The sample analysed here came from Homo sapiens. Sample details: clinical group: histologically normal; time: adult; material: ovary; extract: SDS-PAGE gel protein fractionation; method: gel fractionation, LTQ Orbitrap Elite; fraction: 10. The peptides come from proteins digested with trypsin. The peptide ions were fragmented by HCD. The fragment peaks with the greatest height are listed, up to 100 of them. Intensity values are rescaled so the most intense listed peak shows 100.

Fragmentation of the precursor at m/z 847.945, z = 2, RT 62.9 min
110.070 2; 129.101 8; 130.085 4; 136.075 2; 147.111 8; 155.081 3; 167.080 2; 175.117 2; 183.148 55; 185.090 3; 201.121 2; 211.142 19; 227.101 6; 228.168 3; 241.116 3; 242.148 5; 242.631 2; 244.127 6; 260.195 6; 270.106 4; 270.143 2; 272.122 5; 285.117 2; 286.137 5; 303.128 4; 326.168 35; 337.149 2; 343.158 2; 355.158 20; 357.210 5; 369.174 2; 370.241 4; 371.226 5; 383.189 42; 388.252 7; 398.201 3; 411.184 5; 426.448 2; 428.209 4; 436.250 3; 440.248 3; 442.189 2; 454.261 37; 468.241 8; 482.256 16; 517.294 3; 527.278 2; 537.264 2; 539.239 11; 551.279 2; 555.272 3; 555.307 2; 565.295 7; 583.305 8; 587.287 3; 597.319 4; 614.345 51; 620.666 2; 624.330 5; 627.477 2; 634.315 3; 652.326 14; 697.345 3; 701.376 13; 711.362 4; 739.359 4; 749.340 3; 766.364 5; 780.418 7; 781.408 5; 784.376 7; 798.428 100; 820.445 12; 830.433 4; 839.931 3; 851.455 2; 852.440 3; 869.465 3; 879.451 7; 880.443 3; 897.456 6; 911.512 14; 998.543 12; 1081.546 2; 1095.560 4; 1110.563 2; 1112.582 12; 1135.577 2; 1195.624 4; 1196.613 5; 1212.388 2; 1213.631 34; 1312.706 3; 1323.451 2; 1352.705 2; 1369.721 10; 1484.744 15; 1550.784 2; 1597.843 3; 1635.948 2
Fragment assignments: [(147.11, "y1"), (260.20, "y2"), (388.25, "y3"), (517.29, "y4"), (614.35, "y5"), (701.38, "y6"), (798.43, "y7"), (911.51, "y8"), (998.54, "y9"), (1112.58, "y10"), (1213.63, "y11"), (1312.71, "y12"), (1369.72, "y13"), (1484.74, "y14"), (1597.84, "y15"), (211.14, "b2"), (326.17, "b3"), (383.19, "b4"), (482.26, "b5"), (583.31, "b6"), (697.35, "b7"), (784.38, "b8"), (897.46, "b9"), (1081.55, "b11"), (129.10, "y1-H2O"), (130.09, "y1-NH3"), (370.24, "y3-H2O"), (371.23, "y3-NH3"), (597.32, "y5-NH3"), (780.42, "y7-H2O"), (781.41, "y7-NH3"), (1095.56, "y10-NH3"), (1195.62, "y11-H2O"), (1196.61, "y11-NH3"), (1352.71, "y13-NH3"), (565.30, "b6-H2O"), (766.36, "b8-H2O"), (879.45, "b9-H2O"), (183.15, "a2"), (454.26, "a5"), (555.31, "a6"), (869.47, "a9"), (167.08, "internal PS-H2O"), (185.09, "internal PS"), (201.12, "internal VT"), (227.10, "internal PE"), (242.15, "internal QL"), (272.12, "internal DGV"), (285.12, "internal TNS-H2O"), (286.14, "internal LDG"), (303.13, "internal TNS"), (337.15, "internal PEQ-H2O"), (355.16, "internal PEQ"), (411.18, "internal PSPE"), (442.19, "internal SPEQ"), (468.24, "internal PEQL"), (539.24, "internal PSPEQ"), (652.33, "internal PSPEQL")]
Rank 1: PLDGVTNSLPSPEQLK, probability 0.90
Molecular formula: C74H123N19O26; Theoretical neutral mass: 1693.8887 Da; Source protein: 1-phosphatidylinositol 4,5-bisphosphate phosphodiesterase delta-1 (PLCD1, P51178); Protein positions: 417-432; Species: Homo sapiens; Observed mass: 1693.875 Da; Order not shown by the fragments: none